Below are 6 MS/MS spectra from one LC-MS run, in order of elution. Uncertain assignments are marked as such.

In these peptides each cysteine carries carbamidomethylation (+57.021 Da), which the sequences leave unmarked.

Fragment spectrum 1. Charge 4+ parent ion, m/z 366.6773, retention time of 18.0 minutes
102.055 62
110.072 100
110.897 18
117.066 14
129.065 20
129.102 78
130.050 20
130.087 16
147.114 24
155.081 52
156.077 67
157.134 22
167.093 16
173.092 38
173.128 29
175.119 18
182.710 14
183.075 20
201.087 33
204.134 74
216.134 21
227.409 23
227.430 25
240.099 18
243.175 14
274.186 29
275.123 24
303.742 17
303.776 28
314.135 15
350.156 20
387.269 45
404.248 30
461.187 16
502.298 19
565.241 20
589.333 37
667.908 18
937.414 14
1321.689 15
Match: unknown
Precursor neutral mass: 1462.680 Da

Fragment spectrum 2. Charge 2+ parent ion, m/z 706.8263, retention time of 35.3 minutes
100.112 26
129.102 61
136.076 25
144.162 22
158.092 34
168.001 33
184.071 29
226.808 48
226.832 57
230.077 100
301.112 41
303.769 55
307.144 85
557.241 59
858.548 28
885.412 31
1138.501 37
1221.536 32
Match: NDANLSQLSYCK
Confidence: probable, 90%
Formula: C58H93N17O22S
Matched intensity: 50%
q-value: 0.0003
Precursor neutral mass: 1411.638 Da
Order not fixed by the main ion series: N1-D2, N4-L5, S6-L8, S9-Y10, C11-K12
Peak identities:
129.102  y1-H2O
136.076  immonium Y
230.077  b2
301.112  b3
307.144  y2
557.241  y4
885.412  y7

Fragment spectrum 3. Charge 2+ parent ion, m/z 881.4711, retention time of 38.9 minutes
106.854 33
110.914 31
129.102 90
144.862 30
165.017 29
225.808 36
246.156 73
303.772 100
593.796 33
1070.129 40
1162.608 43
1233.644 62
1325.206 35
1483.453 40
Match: KDTALASTTLIASQDAR
Confidence: uncertain, 60%
Other possibilities: anything else - uncertain, 40%
Precursor neutral mass: 1760.928 Da
Peak identities:
246.156  y2
1162.608  y11
1233.644  y12

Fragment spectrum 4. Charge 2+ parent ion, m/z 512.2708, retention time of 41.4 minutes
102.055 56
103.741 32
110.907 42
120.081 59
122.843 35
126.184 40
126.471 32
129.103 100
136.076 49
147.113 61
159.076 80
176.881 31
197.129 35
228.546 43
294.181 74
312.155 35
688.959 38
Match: TGEETVLFK
Confidence: favoured, 70%
Other possibilities: anything else - outside chance, 30%
Precursor neutral mass: 1022.527 Da
Peak identities:
102.055  immonium E
120.081  immonium F
129.103  y1-H2O
147.113  y1
159.076  b2
294.181  y2

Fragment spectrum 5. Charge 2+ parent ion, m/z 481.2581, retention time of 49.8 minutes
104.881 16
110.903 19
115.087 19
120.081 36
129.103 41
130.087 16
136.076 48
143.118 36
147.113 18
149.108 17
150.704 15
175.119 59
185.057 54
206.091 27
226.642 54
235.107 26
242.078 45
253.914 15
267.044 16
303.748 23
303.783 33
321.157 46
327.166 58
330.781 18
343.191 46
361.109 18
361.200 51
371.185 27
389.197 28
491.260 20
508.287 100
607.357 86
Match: unknown
Precursor neutral mass: 960.502 Da

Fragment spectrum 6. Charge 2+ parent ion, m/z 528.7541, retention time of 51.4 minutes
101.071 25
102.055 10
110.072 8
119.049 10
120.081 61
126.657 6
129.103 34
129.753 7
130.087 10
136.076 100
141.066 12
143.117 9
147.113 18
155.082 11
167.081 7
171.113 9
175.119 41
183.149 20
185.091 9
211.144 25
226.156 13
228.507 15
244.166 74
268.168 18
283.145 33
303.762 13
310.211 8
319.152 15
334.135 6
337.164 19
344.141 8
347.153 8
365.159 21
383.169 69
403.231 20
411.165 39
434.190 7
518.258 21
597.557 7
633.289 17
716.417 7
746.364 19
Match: YFLDDLDR
Confidence: probable, 90%
Formula: C48H69N11O16
Matched intensity: 35%
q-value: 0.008
Precursor neutral mass: 1055.494 Da
Order not fixed by the main ion series: Y1-F2, L6-D7
Peak identities:
120.081  immonium F
136.076  immonium Y
175.119  y1
283.145  a2
403.231  y3
518.258  y4
633.289  y5
746.364  y6

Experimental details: The sample was prepared from Drosophila melanogaster. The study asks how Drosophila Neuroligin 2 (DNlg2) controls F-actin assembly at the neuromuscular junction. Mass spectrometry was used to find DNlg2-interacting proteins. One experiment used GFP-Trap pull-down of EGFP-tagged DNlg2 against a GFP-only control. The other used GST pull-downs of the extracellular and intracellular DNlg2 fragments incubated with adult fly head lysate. Sample details: extract: affinity pull-down. Proteins were cut into peptides with trypsin. Precursors were fragmented using HCD; instrument: Q Exactive.